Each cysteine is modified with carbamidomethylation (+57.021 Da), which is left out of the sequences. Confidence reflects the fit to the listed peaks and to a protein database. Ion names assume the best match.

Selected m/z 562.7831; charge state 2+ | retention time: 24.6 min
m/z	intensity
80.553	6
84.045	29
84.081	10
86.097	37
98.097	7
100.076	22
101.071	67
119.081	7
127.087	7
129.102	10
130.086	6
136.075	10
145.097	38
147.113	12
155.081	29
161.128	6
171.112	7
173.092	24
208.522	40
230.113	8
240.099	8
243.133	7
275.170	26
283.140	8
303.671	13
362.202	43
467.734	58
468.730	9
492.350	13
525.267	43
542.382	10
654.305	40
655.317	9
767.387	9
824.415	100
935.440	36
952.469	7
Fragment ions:
| m/z | ion |
|---|---|
| 147.113 | y1 +K |
| 275.170 | y3 +GA |
| 362.202 | y4 +S |
| 525.267 | y5 +Y |
| 654.305 | y6 +E |
| 767.387 | y7 +L |
| 824.415 | y8 +G |
| 952.469 | y9 +Q |
| 173.092 | b2 +AT |
| 129.102 | y1-H2O |
| 130.086 | y1-NH3 |
| 935.440 | y9-NH3 |
| 467.734 | y9-H2O 2+ |
| 155.081 | b2-H2O |
| 283.140 | b3-H2O |
| 145.097 | a2 |
| 171.112 | internal-GL |
| 230.113 | internal-TQ |
| 243.133 | internal-LE |
| 84.045 | Imm-E-H2O |
| 84.081 | Imm-K-NH3 |
| 86.097 | Imm-L/I |
| 101.071 | Imm-Q |
| 136.075 | Imm-Y |
Possible peptides: {"ATQGLEYSGAK": 0.99}
Formula: C48H77N13O18
Monoisotopic mass: 1123.5510 Da
Precursor mass error: +0.6 ppm
Intensity explained: 81%
Bond coverage: 8 of 10
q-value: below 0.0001

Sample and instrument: Taxonomy: Burkholderia sp. H5.7(2011). Sample conditions: strain: SRS-46; genome: SAMN08567954; material: cells; treatment: uranyl nitrate; dose: 1000 µM uranium; time: 1 day; medium: 4 M medium with 0.04% yeast extract. The proteins underwent trypsin digestion. The instrument in this experiment was Q Exactive.